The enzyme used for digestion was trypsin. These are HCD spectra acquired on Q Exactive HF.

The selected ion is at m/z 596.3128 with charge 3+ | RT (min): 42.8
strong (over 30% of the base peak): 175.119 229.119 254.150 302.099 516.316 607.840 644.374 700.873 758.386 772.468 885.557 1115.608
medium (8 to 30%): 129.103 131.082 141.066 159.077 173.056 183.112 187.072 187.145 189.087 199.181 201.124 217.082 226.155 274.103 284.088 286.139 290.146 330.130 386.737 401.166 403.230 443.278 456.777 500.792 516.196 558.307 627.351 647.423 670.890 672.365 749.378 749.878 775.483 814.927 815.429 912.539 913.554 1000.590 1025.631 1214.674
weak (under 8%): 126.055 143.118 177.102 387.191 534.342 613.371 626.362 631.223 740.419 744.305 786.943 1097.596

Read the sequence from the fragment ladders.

Since the precursor at m/z 596.3128 has charge 3+, its neutral mass is 1785.917 Da.

Take water plus a proton (19.018) as the start and read the y series from the C-terminus:
y1 175.119: +156.101 = R
y2 290.146: +115.027 = D
y3 403.230: +113.084 = L/I
y4 516.316: +113.086 = L/I
y5 644.374: +128.058 = Q
y6 772.468: +128.094 = K
y7 885.557: +113.089 = L/I
y8 1000.590: +115.033 = D
y9 1115.608: +115.018 = D
y10 1214.674: +99.066 = V
Beyond the last y ion, up to the whole peptide (MH+): 572.25 = unidentified residues

b series, reading in from the N-terminus, initial value a proton (1.007):
b2 159.077: +158.070 = possibly A + S, or G + T
b4 387.191: +228.114 = possibly D + L/I, or E + V

Given the precursor mass, the b ion at 387.191 and the y ion at 1214.674 break bonds that are 186.07 apart: possibly W, or A + D, or E + G

So far the sequence reads [158.070 Da][228.114 Da][186.07 Da]VDDLKQLLDR, with masses in place of the unread parts. L = Leu or Ile.

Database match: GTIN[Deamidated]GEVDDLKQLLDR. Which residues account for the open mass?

158.070 Da is GT, whose residues add up to 158.069.
228.114 Da is IN[Deamidated], whose residues add up to 228.111.
186.07 Da is GE, whose residues add up to 186.064.
The peptide's calculated mass is 1785.911 Da.

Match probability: 0.99
Ions assigned:
m/z 131.082: a2+
m/z 141.066: b2-H2O+
m/z 159.077: b2+
m/z 173.056: int. N[Deamidated]G
m/z 175.119: y1+
m/z 187.072: int. GE
m/z 201.124: int. IN[Deamidated]-CO
m/z 229.119: int. IN[Deamidated]
m/z 254.150: b3-H2O+
m/z 284.088: int. N[Deamidated]GE-H2O
m/z 286.139: int. IN[Deamidated]G
m/z 290.146: y2+
m/z 302.099: int. N[Deamidated]GE
m/z 330.130: int. VDD
m/z 386.737: y6++
m/z 387.191: b4+
m/z 401.166: int. N[Deamidated]GEV
m/z 403.230: y3+
m/z 443.278: y7++
m/z 500.792: y8++
m/z 516.316: y4+
m/z 558.307: y9++
m/z 607.840: y10++
m/z 626.362: y5-H2O+
m/z 627.351: y5-NH3+
m/z 644.374: y5+
m/z 672.365: y11++
m/z 700.873: y12++
m/z 749.378: y13-H2O++
m/z 749.878: y13-NH3++
m/z 758.386: y13++
m/z 772.468: y6+
m/z 814.927: y14++
m/z 815.429: y14++ isotope
m/z 885.557: y7+
m/z 1000.590: y8+
m/z 1097.596: y9-H2O+
m/z 1115.608: y9+
m/z 1214.674: y10+